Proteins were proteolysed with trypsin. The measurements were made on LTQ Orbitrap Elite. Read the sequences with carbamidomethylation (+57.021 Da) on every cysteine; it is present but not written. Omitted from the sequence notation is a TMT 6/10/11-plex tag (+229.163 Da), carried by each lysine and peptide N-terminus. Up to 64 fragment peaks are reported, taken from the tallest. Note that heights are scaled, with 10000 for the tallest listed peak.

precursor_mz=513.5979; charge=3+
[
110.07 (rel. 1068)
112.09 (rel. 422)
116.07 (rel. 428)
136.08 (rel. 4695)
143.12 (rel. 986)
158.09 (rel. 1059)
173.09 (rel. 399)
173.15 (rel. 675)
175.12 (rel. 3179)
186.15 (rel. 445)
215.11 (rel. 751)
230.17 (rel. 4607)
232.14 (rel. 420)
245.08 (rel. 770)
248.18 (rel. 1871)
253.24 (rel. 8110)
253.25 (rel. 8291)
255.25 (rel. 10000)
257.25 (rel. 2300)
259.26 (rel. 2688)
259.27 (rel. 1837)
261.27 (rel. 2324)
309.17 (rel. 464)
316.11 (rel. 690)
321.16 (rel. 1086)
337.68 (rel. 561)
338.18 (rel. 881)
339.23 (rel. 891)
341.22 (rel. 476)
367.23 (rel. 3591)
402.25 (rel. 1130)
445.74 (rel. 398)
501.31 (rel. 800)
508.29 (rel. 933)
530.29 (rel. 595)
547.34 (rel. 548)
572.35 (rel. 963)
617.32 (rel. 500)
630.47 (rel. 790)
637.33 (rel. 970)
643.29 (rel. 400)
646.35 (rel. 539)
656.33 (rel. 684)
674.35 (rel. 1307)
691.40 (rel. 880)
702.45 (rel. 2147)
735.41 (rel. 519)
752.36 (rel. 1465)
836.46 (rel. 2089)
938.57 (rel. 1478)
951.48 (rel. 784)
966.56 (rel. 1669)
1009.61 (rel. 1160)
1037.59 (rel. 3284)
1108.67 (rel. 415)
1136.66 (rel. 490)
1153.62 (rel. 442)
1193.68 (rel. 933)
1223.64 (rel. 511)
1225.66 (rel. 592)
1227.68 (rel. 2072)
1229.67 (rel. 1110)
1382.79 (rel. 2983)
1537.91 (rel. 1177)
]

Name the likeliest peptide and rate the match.
HYSGLDEAVYR
How sure: 99%

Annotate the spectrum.
110.07: H immonium, 112.09: R-NH3 immonium, 136.08: Y immonium, 158.09: y1-NH3, 175.12: y1, 230.17: tag ion, 309.17: b3^2+, 316.11: int. DEA, 321.16: y2-NH3, 337.68: b4^2+, 338.18: y2, 339.23: a1, 367.23: b1, 508.29: y4, 530.29: b2, 617.32: b3, 637.33: y5, 646.35: a4, 656.33: b4-H2O, 674.35: b4, 752.36: y6

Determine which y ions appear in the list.
y1, y2, y4, y5 and y6.

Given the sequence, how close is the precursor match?
The theoretical m/z is 513.5982, which gives an error of -0.6 ppm.

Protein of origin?
T-complex protein 1 subunit theta (MGAL_10B079740, A0A8B6CDY5), residues 21 to 31.